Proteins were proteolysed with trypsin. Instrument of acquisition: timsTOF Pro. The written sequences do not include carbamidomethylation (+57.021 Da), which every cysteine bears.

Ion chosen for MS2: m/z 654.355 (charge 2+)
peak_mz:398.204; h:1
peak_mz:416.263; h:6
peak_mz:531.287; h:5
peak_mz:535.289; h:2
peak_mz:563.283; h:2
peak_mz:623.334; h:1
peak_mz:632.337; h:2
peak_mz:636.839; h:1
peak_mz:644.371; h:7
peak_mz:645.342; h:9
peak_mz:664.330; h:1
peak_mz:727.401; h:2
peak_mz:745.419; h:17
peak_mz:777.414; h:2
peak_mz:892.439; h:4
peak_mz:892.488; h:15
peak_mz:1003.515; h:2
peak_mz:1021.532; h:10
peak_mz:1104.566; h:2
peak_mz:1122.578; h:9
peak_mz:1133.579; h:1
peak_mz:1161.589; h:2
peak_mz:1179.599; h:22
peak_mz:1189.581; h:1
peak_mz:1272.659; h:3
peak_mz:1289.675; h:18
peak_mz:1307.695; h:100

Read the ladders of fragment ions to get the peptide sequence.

Precursor m/z = 654.355, charge = 2+, neutral mass = 1306.695 Da.

Start at 19.018 (water plus a proton) and follow the y series from the C-terminus:
y ion 416.263: +397.245 = an unread stretch
y ion 531.287: +115.024 = D
y ion 644.371: +113.084 = L/I
y ion 745.419: +101.048 = T
y ion 892.488: +147.069 = F
y ion 1021.532: +129.044 = E
y ion 1122.578: +101.046 = T
y ion 1179.599: +57.021 = G
Beyond the last y ion, up to the whole peptide (MH+): 128.10 = K

b ions, from the N-terminus, starting at a proton (1.007):
b ion 563.283: +562.276 = an unread stretch
b ion 664.330: +101.047 = T
b ion 777.414: +113.084 = L/I
b ion 892.439: +115.025 = D
b ion 1133.579: +241.140 = a mass that would fit L/I + Q
Step from the last b ion to MH+ less water: 156.11 = R

Together the steps give KGTEFTLD(241.140 Da)R, with each open stretch written as its mass. Any L could be I.

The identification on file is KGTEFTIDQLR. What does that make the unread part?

Gap 241.140 -> QL (241.143)
Whole peptide: calculated 1306.688 Da, measured 1306.695.

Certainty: 0.99
Fragment ions: 398.204 (b_4-18), 416.263 (y_3), 531.287 (y_4), 535.289 (a_5), 563.283 (b_5), 644.371 (y_5), 645.342 (parent-18(2+)), 664.330 (b_6), 745.419 (y_6), 777.414 (b_7), 892.439 (b_8), 892.488 (y_7), 1003.515 (y_8-18), 1021.532 (y_8), 1104.566 (y_9-18), 1122.578 (y_9), 1133.579 (b_10), 1161.589 (y_10-18), 1179.599 (y_10), 1307.695 (parent)